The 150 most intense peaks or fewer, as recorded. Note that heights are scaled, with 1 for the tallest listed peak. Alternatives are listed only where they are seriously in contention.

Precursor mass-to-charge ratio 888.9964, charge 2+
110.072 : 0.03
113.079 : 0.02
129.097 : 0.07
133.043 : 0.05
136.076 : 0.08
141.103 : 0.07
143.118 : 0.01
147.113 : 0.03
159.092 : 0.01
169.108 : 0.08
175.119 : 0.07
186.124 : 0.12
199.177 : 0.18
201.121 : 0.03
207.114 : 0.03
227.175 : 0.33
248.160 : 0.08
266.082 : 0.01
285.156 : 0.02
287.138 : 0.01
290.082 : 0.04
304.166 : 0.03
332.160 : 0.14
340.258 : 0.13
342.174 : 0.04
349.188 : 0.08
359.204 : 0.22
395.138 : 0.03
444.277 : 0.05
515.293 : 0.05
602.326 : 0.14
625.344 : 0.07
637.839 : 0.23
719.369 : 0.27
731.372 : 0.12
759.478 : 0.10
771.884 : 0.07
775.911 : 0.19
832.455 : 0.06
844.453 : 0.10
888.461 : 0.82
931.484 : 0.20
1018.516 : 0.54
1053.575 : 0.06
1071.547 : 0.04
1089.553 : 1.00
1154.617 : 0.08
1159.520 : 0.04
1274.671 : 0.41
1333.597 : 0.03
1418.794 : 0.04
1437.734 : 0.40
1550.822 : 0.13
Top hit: LLIYK(cam)ASSLESGVPSR
Conf.: 90%
Alternative assignments: -
Modifications: carbamidomethylation on K5 | Mass error: +0.1 ppm | Explained intensity: 68% | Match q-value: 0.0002 | From protein: Immunoglobulin kappa variable 1-5 (IGKV1-5, P01602) | Residues the ladder does not order: G12-V13, P14-S15
Peak identities: immonium Y 136.076, y1 175.119, b2 227.175, b3 340.258, y3-NH3 342.174, YK(cam) internal 349.188, y3 359.204, y5 515.293, y6 602.326, y12^2 637.839, y13^2 719.369, y7 731.372, b6 759.478, y14^2 775.911, y15^2 832.455, y8 844.453, y9 931.484, y10 1018.516, y11-H2O 1071.547, y11 1089.553, y12 1274.671, b13 1418.794, y13 1437.734, y14 1550.822

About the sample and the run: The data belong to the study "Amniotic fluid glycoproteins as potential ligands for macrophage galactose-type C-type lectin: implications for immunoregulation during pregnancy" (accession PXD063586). In terms of species, the sample is from Homo sapiens. Sample details: material: amniotic fluid. Digest: trypsin. MS/MS acquired on Orbitrap Exploris 480.